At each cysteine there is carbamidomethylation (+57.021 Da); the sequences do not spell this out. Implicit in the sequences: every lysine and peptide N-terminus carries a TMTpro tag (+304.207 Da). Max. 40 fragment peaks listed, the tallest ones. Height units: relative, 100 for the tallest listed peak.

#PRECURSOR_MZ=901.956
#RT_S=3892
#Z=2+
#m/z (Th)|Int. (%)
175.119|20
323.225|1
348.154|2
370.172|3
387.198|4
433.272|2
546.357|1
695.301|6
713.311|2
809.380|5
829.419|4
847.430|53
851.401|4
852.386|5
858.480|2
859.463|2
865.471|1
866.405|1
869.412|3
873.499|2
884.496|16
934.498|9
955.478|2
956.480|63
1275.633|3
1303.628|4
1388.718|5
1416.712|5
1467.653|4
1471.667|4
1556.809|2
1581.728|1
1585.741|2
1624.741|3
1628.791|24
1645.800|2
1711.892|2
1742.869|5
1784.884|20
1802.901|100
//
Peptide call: QLICDPSYIPDR + a sodium ion in place of a proton (+21.982 Da) (site open) [highly likely, 90%]
Protein match: Rab GDP dissociation inhibitor alpha (Gdi1, P50398); Position in protein: 279-290; Taxon: Rattus norvegicus; Precursor neutral mass: 1801.897 Da
Assigned peaks: 175.119 [y1] | 348.154 [int PSY] | 370.172 [y3-NH3] | 387.198 [y3] | 433.272 [b1] | 546.357 [b2] | 829.419 [y7-H2O] | 847.430 [y7] | 956.480 [b5] | 1275.633 [a8] | 1303.628 [b8] | 1388.718 [a9] | 1416.712 [b9] | 1628.791 [b11] | 1802.901 [p]

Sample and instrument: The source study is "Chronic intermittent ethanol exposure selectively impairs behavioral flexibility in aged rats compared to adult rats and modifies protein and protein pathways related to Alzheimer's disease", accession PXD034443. Sample organism: Rattus norvegicus. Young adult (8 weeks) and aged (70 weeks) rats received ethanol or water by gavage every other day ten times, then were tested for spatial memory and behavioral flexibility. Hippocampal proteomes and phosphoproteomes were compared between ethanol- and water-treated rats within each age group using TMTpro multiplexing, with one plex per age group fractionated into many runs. Sample details: material: hippocampus; time: aged (70 weeks old at start); tmt mix: ethanol gavage and water gavage rats; fraction: 22. Proteolytic enzyme: trypsin. The instrument in this experiment was Q Exactive HF.